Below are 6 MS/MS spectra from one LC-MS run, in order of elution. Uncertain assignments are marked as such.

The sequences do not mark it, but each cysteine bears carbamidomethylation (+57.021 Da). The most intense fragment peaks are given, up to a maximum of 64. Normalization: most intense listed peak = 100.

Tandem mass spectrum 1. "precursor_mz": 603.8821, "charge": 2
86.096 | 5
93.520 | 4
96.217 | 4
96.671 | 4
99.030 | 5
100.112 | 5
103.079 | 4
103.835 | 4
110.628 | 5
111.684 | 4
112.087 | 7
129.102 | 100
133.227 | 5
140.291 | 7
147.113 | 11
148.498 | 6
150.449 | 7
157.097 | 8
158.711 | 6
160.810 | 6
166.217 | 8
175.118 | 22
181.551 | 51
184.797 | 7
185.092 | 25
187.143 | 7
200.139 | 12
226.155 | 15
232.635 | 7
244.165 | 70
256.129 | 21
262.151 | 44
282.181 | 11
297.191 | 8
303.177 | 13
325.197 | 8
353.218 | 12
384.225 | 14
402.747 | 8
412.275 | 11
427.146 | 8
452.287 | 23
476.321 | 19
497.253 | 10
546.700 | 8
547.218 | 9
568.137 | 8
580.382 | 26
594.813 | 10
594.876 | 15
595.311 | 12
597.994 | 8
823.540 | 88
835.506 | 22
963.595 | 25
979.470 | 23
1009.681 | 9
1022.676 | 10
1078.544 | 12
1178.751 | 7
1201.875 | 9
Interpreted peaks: 147.113 -> y1; 244.165 -> y2; 823.540 -> y7; 412.275 -> y7^2+; 476.321 -> y8^2+; 1022.676 -> y9; 185.092 -> b2; 256.129 -> b3; 384.225 -> b4; 835.506 -> b8; 963.595 -> b9; 129.102 -> y1-H2O; 226.155 -> y2-H2O; 157.097 -> a2; 594.876 -> precursor-H2O^2+; 297.191 -> int. PAK; 353.218 -> int. PK[Propionyl]A; 452.287 -> int. PK[Propionyl]AV; 580.382 -> int. PK[Propionyl]AVK
Ranking:
1. SPAKPK[Propionyl]AVKPK	likely

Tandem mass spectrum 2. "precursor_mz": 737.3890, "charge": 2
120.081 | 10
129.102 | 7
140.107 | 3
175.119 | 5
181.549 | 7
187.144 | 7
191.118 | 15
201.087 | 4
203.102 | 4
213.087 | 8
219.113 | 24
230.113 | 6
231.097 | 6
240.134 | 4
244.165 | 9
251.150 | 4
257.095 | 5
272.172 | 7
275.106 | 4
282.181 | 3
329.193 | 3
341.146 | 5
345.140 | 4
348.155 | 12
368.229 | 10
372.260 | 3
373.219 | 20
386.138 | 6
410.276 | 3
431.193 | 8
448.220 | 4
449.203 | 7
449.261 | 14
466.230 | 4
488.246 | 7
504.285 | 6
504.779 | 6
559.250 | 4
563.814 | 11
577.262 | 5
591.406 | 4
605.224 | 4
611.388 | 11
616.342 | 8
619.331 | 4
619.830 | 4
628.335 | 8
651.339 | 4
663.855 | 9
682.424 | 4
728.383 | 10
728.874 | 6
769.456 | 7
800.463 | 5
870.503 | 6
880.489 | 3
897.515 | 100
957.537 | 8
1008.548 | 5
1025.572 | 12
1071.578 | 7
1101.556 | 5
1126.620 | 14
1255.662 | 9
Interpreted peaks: 175.119 -> y1; 272.172 -> y2; 373.219 -> y3; 488.246 -> y4; 616.342 -> y5; 800.463 -> y6; 897.515 -> y7; 449.261 -> y7^2+; 1025.572 -> y8; 1126.620 -> y9; 563.814 -> y9^2+; 1255.662 -> y10; 628.335 -> y10^2+; 663.855 -> y11^2+; 219.113 -> b2; 348.155 -> b3; 449.203 -> b4; 577.262 -> b5; 1101.556 -> b9; 880.489 -> y7-NH3; 1008.548 -> y8-NH3; 504.285 -> y8-H2O^2+; 504.779 -> y8-NH3^2+; 619.331 -> y10-H2O^2+; 431.193 -> b4-H2O; 559.250 -> b5-H2O; 191.118 -> a2; 728.383 -> precursor-H2O^2+; 728.874 -> precursor-NH3^2+; 201.087 -> int. AE; 203.102 -> int. ET-CO; 213.087 -> int. ET-H2O; 230.113 -> int. TQ; 231.097 -> int. ET; 282.181 -> int. PK[Propionyl]; 410.276 -> int. PK[Propionyl]K; 120.081 -> Imm-F; 619.830 -> y10-H2O^2+ isotope
Ranking:
1. FAETQPK[Propionyl]KDTPR	probable
Modifications: propionylation on K7
From protein: Elongation factor 1-gamma (EEF1G, P26641)
Protein's organism: Homo sapiens

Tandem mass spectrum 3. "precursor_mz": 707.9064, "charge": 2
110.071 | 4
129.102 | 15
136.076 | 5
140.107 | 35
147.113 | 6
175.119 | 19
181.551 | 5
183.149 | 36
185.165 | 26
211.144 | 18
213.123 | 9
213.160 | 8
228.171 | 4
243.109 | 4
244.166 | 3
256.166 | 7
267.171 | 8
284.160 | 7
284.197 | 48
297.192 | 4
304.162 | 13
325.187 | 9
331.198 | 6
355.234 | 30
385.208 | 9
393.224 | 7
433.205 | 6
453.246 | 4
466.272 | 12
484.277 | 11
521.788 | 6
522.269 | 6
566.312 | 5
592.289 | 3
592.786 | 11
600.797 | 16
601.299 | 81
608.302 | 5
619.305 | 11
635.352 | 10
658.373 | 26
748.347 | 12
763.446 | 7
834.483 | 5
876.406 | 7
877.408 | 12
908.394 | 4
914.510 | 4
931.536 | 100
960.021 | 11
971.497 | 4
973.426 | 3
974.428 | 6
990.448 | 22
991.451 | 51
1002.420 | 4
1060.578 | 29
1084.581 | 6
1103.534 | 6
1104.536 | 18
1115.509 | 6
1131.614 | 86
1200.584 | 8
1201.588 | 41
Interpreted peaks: 175.119 -> y1; 393.224 -> y3; 522.269 -> y4; 635.352 -> y5; 763.446 -> y6; 834.483 -> y7; 931.536 -> y8; 466.272 -> y8^2+; 1060.578 -> y9; 1131.614 -> y10; 566.312 -> y10^2+; 658.373 -> y11^2+; 284.197 -> b2; 355.234 -> b3; 484.277 -> b4; 914.510 -> y8-NH3; 521.788 -> y9-H2O^2+; 267.171 -> b2-NH3; 228.171 -> int. K[Propionyl]A-CO; 256.166 -> int. K[Propionyl]A; 297.192 -> int. PAK; 385.208 -> int. K[Propionyl]AE
Ranking:
1. VK[Propionyl]AEPAKIEAFR	probable
Modifications: propionylation on K2
From protein: Phosphoglycerate kinase 1 (PGK1, P00558)
Protein's organism: Homo sapiens

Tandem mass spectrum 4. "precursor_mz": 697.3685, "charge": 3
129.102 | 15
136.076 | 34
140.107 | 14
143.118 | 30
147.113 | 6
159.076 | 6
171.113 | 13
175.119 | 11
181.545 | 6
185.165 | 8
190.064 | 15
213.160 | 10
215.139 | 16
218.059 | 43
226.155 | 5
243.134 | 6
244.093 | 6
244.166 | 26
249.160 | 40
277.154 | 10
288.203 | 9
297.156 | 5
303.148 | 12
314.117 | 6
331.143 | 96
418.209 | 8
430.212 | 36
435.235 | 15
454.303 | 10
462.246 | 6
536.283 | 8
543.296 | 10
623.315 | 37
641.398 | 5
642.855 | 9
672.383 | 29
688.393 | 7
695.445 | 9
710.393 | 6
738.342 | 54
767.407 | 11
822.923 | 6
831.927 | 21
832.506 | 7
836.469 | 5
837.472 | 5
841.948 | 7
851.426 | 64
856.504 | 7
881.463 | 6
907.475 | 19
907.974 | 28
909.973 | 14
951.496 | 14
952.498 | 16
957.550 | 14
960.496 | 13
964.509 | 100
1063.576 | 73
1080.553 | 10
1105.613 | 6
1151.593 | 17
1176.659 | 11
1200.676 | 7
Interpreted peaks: 147.113 -> y1; 244.166 -> y2; 454.303 -> y4; 695.445 -> y6; 832.506 -> y7; 1105.613 -> y9; 767.407 -> y12^2+; 831.927 -> y13^2+; 881.463 -> y14^2+; 909.973 -> y15^2+; 960.496 -> y16^2+; 171.113 -> b2; 129.102 -> y1-H2O; 226.155 -> y2-H2O; 822.923 -> y13-H2O^2+; 951.496 -> y16-H2O^2+; 143.118 -> a2
Ranking:
1. GITGVEDK[Propionyl]ESWHGK[Propionyl]PLPK	probable
Modifications: propionylation on K8 and propionylation on K14
From protein: Transketolase (TKT, P29401)
Protein's organism: Homo sapiens

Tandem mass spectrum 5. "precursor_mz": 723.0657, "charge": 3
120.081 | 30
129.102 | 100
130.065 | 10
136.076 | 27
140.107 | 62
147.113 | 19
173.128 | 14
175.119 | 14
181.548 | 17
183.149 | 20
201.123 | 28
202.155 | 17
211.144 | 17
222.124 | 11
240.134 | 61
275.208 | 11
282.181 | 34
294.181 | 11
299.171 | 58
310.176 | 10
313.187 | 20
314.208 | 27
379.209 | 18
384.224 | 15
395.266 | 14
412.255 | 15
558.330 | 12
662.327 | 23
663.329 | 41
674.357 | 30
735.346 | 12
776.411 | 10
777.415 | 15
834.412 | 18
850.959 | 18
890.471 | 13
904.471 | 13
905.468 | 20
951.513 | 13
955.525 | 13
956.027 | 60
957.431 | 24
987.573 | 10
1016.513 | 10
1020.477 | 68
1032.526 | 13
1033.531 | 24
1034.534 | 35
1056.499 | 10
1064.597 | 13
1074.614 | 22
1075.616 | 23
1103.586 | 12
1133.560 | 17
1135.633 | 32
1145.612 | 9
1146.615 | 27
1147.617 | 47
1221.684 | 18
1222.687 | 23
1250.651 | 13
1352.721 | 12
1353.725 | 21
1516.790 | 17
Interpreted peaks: 147.113 -> y1; 275.208 -> y2; 1074.614 -> y9; 1221.684 -> y10; 1352.721 -> y11; 955.525 -> y16^2+; 129.102 -> y1-H2O; 240.134 -> b2-H2O; 120.081 -> Imm-F; 136.076 -> Imm-Y; 1075.616 -> y9 isotope; 1222.687 -> y10 isotope
Ranking:
1. EKPLALYMFSSNDK[Propionyl]VIKK	unlikely

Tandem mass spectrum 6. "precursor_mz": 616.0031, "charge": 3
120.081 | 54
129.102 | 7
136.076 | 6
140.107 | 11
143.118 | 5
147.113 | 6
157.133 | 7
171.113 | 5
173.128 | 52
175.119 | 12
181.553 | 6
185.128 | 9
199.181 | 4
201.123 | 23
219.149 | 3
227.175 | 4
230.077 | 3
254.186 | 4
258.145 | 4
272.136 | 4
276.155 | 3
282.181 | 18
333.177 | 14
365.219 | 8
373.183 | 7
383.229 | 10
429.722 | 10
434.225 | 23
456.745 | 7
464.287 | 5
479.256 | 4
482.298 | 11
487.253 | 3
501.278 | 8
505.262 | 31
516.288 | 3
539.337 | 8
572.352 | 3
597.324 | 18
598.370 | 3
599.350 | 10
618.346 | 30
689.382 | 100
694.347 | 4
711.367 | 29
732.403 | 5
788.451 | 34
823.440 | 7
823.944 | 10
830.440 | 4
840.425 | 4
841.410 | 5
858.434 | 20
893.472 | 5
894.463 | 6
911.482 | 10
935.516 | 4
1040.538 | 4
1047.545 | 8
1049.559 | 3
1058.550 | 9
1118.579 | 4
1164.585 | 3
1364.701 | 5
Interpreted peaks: 147.113 -> y1; 276.155 -> y2; 333.177 -> y3; 434.225 -> y4; 505.262 -> y5; 618.346 -> y6; 689.382 -> y7; 788.451 -> y8; 935.516 -> y9; 1049.559 -> y10; 1164.585 -> y11; 1364.701 -> y13; 823.440 -> y15^2+; 201.123 -> b2; 482.298 -> b4; 911.482 -> b8; 1058.550 -> b9; 129.102 -> y1-H2O; 258.145 -> y2-H2O; 487.253 -> y5-H2O; 464.287 -> b4-H2O; 893.472 -> b8-H2O; 894.463 -> b8-NH3; 1040.538 -> b9-H2O; 173.128 -> a2; 143.118 -> int. VA-CO; 157.133 -> int. AL-CO; 171.113 -> int. VA; 185.128 -> int. AL; 230.077 -> int. DN; 254.186 -> int. PK[Propionyl]-CO; 282.181 -> int. PK[Propionyl]; 365.219 -> int. PK[Propionyl]T-H2O; 383.229 -> int. PK[Propionyl]T; 597.324 -> int. PK[Propionyl]TVD; 711.367 -> int. PK[Propionyl]TVDN; 120.081 -> Imm-F; 823.944 -> y15^2+ isotope
Ranking:
1. TVPK[Propionyl]TVDNFVALATGEK	probable
Modifications: propionylation on K4
From protein: Peptidyl-prolyl cis-trans isomerase B (PPIB, P23284)
Protein's organism: Homo sapiens

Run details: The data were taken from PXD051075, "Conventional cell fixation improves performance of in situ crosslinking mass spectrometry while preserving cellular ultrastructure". Species listed for the study: Escherichia coli and Homo sapiens. Sample details: strain: A549; material: cells; treatment: no fixation; dose: 1 mM labeling reagent; time: 30 min labeling; medium: Ham's F-12K with 10% FBS. Peptides were produced with trypsin as the protease. Data were collected with HCD fragmentation on Orbitrap Eclipse.